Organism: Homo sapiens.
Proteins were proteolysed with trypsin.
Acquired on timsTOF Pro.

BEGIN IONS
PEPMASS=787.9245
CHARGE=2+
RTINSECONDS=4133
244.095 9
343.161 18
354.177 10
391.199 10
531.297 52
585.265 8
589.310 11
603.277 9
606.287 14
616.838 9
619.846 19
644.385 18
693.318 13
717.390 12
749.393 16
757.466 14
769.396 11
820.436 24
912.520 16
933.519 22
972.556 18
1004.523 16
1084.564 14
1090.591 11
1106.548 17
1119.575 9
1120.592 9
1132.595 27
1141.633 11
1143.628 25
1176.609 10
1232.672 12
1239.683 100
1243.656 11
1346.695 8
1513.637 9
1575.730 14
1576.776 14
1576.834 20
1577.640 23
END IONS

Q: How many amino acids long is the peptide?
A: Residue count: 13.

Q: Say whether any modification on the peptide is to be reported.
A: Yes, specifically oxidation on M5 and propionamide on C11.

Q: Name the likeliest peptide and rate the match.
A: ENVIM[Oxidation]SQILPC[Propionamide]IK, 0.99

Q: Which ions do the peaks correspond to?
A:
y4	531.30
y8	972.56
y5	644.39
b3	343.16
y6	757.47
y10	1232.67
b2	244.10
y10(2+)	616.84
b5	603.28
y9	1119.58
b5-H2O	585.27

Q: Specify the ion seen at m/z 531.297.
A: The peak at m/z 531.297 comes from y4, that is, the last 4 residues (PCIK), charge 1+.

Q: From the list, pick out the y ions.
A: y4, y5, y6, y8, y9 and y10.

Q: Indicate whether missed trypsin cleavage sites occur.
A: No, none.

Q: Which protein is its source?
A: Serine/threonine-protein phosphatase 2A 65 kDa regulatory subunit A alpha isoform (PPP2R1A, P30153), residues 319 to 331.